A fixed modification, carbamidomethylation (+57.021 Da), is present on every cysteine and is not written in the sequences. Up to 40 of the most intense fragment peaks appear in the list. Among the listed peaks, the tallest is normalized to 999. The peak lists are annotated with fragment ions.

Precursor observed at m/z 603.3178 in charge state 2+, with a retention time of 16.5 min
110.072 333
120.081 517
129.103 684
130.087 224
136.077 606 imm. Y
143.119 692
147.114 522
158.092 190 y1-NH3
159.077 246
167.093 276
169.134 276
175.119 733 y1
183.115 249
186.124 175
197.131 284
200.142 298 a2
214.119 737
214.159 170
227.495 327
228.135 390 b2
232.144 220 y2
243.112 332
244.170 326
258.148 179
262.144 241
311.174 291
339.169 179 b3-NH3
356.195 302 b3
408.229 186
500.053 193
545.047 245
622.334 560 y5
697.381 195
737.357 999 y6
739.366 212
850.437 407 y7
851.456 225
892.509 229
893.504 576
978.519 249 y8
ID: LNQLDYQVGR
ID confidence: 0.99
Mods: none; Elemental formula: C52H84N16O17; Calculated mass: 1204.6200 Da; Precursor mass error: +0.8 ppm; Explained intensity: 36%; Backbone bonds with an ion: 6 of 9; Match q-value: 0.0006; Order not fixed by the main ion series: L1-N2, Y6-V8

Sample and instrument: Protease used: trypsin. The instrument in this experiment was Q Exactive HF; ions were fragmented by HCD.